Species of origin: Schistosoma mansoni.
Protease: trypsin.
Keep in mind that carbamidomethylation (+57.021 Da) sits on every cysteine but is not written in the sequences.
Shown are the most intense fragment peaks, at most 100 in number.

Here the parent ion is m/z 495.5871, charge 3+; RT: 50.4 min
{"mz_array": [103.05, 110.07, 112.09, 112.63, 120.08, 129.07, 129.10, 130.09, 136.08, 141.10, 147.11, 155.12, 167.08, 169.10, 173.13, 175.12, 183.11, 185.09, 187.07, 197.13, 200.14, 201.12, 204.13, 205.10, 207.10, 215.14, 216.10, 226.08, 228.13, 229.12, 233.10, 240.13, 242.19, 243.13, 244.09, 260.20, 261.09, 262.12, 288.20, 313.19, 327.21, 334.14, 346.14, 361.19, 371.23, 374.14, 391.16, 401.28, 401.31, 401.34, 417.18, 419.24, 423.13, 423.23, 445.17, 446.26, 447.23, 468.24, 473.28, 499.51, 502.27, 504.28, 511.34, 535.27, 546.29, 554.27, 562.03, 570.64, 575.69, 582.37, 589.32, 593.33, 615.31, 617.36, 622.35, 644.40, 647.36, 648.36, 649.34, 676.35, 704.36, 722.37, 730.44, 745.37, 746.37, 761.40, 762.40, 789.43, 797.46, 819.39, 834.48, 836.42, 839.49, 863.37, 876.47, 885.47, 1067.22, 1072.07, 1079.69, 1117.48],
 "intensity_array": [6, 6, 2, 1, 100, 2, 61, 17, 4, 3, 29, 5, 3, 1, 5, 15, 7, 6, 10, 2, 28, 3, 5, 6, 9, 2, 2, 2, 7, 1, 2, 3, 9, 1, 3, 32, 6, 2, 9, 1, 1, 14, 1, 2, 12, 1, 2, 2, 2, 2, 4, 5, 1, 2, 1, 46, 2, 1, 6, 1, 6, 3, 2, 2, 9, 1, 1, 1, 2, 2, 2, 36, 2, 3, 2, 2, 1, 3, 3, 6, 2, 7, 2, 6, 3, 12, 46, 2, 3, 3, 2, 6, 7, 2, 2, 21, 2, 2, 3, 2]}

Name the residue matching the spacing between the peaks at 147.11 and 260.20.
The match is leucine or isoleucine (L/I): gap 113.09, residue mass 113.08.

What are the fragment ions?
120.08: immonium F | 129.10: y1-H2O+ | 130.09: y1-NH3+ | 147.11: y1+ | 187.07: GE internal | 205.10: FG internal | 215.14: EI-CO internal | 216.10: NE-CO internal | 226.08: NE-H2O internal | 233.10: EM-CO internal | 242.19: b2+ | 243.13: EI internal | 244.09: NE internal | 260.20: y2+ | 261.09: EM internal | 262.12: FN internal | 334.14: EFG internal | 371.23: b3+ | 391.16: FNE internal | 446.26: y4+ | 447.23: FGEI internal | 502.27: b4+ | 593.33: y5+ | 649.34: b5+ | 704.36: y6-H2O+ | 722.37: y6+ | 745.37: b6-H2O+ | 819.39: y7-NH3+ | 836.42: y7+

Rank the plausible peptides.
- LKEMFNEFGEIK, secure, 99%

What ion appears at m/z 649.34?
Ion b5+ is the peak at m/z 649.34: the first 5 residues (LKEMF), charge 1+.

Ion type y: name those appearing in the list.
y1, y2, y4, y5, y6 and y7.

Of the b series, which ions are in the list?
b2, b3, b4 and b5.